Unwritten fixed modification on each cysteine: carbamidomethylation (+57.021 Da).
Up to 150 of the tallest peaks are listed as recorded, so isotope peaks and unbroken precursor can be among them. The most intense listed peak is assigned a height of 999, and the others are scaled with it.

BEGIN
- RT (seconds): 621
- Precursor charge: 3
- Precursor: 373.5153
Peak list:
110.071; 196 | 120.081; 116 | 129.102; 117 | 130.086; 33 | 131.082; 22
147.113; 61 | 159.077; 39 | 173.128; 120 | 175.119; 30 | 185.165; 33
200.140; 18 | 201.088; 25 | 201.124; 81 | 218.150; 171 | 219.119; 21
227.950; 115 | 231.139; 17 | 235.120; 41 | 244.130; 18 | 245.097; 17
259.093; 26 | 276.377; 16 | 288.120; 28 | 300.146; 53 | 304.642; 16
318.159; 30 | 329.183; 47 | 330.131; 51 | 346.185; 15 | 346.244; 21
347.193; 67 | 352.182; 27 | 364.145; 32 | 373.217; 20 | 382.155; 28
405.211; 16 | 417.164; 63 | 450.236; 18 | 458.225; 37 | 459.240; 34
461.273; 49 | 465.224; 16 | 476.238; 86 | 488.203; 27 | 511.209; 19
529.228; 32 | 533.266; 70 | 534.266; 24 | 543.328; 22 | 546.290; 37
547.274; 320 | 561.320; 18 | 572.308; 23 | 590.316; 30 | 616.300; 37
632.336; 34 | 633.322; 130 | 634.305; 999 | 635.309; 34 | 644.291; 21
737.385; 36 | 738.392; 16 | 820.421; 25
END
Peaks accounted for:
mz,ion
110.071,Imm-H
120.081,Imm-F
129.102,y1-18
130.086,y1-17
147.113,y1
200.140,y2-18
201.124,y2-17
218.150,y2
231.139,y4^2+
235.120,b2
318.159,b3-64
346.244,y3
352.182,precursor-64^3+
364.145,b3-18
382.155,b3
461.273,y4
465.224,b4-64
511.209,b4-18
529.228,b4
572.308,y5-18
590.316,y5
737.385,y6
738.392,y6 M+1
820.421,y7-64
Peptide call: HPM(+15.99)FEDKAK
Assignment confidence: confident, 99%
Could also be: none in contention
Error: +1.3 ppm
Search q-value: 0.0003
Residues the ladder does not order: H1-P2

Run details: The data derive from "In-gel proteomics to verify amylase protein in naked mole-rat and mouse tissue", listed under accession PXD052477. Organisms in this study: Mus musculus and Heterocephalus glaber. Sample conditions: extract: in-gel tryptic digest. The digest was prepared with trypsin. Acquisition: HCD on Orbitrap Exploris 480.